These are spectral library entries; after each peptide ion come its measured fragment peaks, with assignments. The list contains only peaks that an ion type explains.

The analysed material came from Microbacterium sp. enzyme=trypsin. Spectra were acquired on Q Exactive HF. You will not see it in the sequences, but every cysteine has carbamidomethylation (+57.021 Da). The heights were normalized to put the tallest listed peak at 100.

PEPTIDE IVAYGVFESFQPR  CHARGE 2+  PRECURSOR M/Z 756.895
[1300.629 67] y11
[1229.602 38] y10
[1066.530 85] y9
[910.443 74] y7
[763.375 27] y6
[634.332 27] y5
[391.197 7] int. VAYG
[292.128 8] int. AYG
[284.198 42] b3
[272.171 12] y2
[255.144 7] y2-17
[235.109 12] int. AY
[213.160 100] b2
[207.112 11] int. AY-28
[185.165 92] a2
[175.120 26] y1
[136.076 61] imm. Y
[120.081 35] imm. F
Reliability: 0.99

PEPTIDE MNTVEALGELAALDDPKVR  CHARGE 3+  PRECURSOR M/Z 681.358
[1097.627 14] y10
[984.551 38] y9
[913.502 35] y8
[842.467 14] y7
[729.385 42] y6
[614.359 18] y5
[499.334 100] y4
[347.138 20] b3
[329.127 36] b3-18
[300.154 39] int. VEA
[246.090 45] b2
[229.118 13] int. VE
[229.064 13] b2-17
[201.123 12] int. TV
[201.087 19] int. EA
[187.071 17] int. GE
[185.128 15] int. AL
[175.119 20] y1
[173.128 18] int. TV-28
[171.113 16] int. LG
[157.133 12] int. AL-28
Reliability: 0.99

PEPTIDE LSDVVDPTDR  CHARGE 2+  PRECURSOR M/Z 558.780
[1003.470 14] y9
[916.437 22] y8
[801.410 14] y7
[702.342 31] y6
[603.273 21] y5
[488.246 100] y4
[471.223 4] y4-17
[470.240 3] y4-18
[415.218 7] b4
[401.206 3] y7^2+
[387.223 15] a4
[316.150 32] b3
[314.173 1] int. DVV
[302.135 8] int. SDV
[298.140 19] b3-18
[215.102 8] int. DV
[203.066 1] int. SD
[201.123 18] b2
[187.108 18] int. DV-28
[183.113 4] b2-18
[175.119 21] y1
[173.128 25] a2
[112.087 1] imm. R-17
[86.097 87] imm. L/I
Reliability: 0.99